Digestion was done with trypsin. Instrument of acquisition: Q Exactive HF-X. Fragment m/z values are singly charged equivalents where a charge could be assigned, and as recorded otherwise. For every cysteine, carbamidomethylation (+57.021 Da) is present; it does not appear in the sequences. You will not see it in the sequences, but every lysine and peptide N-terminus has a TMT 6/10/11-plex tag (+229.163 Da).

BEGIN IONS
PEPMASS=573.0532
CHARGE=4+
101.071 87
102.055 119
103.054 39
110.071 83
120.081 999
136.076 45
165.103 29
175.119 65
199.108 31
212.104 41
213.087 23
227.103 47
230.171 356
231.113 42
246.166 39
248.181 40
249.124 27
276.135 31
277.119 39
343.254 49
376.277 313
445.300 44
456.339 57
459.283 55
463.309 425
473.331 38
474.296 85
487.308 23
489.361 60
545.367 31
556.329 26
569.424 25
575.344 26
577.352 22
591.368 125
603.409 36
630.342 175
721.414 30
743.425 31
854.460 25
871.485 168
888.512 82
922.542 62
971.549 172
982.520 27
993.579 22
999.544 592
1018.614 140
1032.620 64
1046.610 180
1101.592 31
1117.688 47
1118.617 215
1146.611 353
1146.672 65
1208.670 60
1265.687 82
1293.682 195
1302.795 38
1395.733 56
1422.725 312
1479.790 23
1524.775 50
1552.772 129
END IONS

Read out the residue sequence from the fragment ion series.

The precursor ion (m/z 573.0532, charge 4+) has a neutral mass of 2288.184 Da.

With water plus a proton (19.018) as the starting point, the y ladder from the C-terminus reads:
y1 376.277: +357.259 = K(+229.16)
y2 463.309: +87.032 = S
y3 591.368: +128.059 = Q
The last y ion falls 1697.82 short of MH+, which corresponds to an open gap

Here is the b series, read from the N-terminus and starting from a proton (1.007):
b? 630.342: +629.335 = an open gap
b? 743.425: +113.083 = L/I
b? 871.485: +128.060 = Q
b? 999.544: +128.059 = Q
b? 1146.611: +147.067 = F
b? 1293.682: +147.071 = F
b? 1422.725: +129.043 = E

The complement of y 591.368 lies 276.11 from b 1422.725: a gap (could be E + F, in either order)

Reading, N- to C-terminus: (629.335 Da)LQQFFE(276.11 Da)QSK (unresolved stretches are given as masses). L = Leu or Ile.

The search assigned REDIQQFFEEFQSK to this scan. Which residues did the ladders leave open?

- [TMT6plex]-RED: calculated 629.334, observed 629.335
- EF: calculated 276.111, observed 276.11
Its calculated mass is 2288.184 Da, and the precursor gives 2288.184.

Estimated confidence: 99%
Assigned peaks: 376.277 = y1, 463.309 = y2, 591.368 = y3, 630.342 = b3, 743.425 = b4, 871.485 = b5, 999.544 = b6, 1146.611 = b7, 1293.682 = b8, 1422.725 = b9, 445.300 = y2-H2O, 721.414 = y4-NH3, 854.460 = b5-NH3, 982.520 = b6-NH3, 971.549 = a6, 1118.617 = a7, 1265.687 = a8, 249.124 = int FE-CO, 276.135 = int QF, 277.119 = int FE, 101.071 = Imm-Q, 102.055 = Imm-E, 120.081 = Imm-F, 230.171 = intact tag